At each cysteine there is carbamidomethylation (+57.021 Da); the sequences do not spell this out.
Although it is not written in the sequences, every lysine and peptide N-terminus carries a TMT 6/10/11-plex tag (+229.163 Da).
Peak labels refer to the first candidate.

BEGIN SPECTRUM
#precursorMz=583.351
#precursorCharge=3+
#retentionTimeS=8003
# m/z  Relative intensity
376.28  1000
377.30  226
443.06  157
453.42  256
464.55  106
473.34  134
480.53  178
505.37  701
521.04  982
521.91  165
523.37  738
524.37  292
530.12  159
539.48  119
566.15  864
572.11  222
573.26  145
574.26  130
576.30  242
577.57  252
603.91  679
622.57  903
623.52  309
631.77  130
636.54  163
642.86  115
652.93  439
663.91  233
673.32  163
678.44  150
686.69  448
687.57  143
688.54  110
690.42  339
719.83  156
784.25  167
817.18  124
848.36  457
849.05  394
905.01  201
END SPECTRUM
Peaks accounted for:
376.28	y1 +K
505.37	y2 +E
576.30	y3 +A
690.42	y4 +N
473.34	b7²⁺
530.12	b8²⁺ +L
622.57	b10²⁺ +NA
673.32	y4-NH3
464.55	b7-H2O²⁺
521.04	b8-H2O²⁺
686.69	b11²⁺ or b4
577.57	prec-H2O³⁺
377.30	y1 iso1
ID: VILMSATLNAEK, 0.99
Mods: only the fixed ones | Formula: C72[13C]8H140N16[15N]2O22S | Calculated monoisotopic mass: 1747.0319 Da | Share of listed intensity explained: 44% | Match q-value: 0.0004 | Taxon: Homo sapiens

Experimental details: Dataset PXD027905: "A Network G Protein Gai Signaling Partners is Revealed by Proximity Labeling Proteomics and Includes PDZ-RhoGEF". Sample origin: Homo sapiens. The study used BioID2 proximity labeling in intact cells to find proteins that selectively interact with the GTP-bound (active) form of Gαi1. Biotinylated proteins from cells expressing BioID2-tagged Gαi1 constructs, including a constitutively active mutant, were compared by TMT 10-plex quantitative proteomics. All conditions are multiplexed in one pooled, fractionated sample. Protein digestion was performed with trypsin. Mass spectrometer: Orbitrap Fusion. Fragmentation method: CID. Expect fragment mass errors of up to 0.5 m/z.